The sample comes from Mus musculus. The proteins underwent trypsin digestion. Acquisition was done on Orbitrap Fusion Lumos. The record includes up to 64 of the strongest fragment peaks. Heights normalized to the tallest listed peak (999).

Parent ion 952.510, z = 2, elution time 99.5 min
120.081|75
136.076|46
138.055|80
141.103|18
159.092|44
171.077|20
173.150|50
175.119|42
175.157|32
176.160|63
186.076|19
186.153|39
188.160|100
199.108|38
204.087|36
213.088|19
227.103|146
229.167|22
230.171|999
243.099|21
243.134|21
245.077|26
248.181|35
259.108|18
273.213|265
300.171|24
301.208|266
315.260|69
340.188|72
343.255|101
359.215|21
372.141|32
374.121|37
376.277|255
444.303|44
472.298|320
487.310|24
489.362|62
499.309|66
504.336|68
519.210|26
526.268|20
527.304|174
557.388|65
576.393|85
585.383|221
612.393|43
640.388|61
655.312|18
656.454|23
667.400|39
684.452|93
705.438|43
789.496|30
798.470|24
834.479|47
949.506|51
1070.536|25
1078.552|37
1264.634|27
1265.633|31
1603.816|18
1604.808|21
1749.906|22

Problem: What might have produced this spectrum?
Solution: [TMT6plex]-APELWEDEESLK[TMT6plex] - almost certain

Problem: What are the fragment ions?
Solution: W immonium at 159.092, intact tag at 230.171, a1 at 273.213, b1 at 301.208, internal PEL at 340.188, internal EDE at 374.121, y1 at 376.277, y2 at 489.362, a3 at 499.309, internal PELW at 526.268, b3 at 527.304, y3 at 576.393, a4 at 612.393, b4 at 640.388, internal PELWE at 655.312, y4 at 705.438, y5 at 834.479, y6 at 949.506, b7 at 1070.536, y7 at 1078.552, y8 at 1264.634, y8 iso1 at 1265.633, y11 at 1603.816, y11 iso1 at 1604.808

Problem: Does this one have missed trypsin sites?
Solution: None present.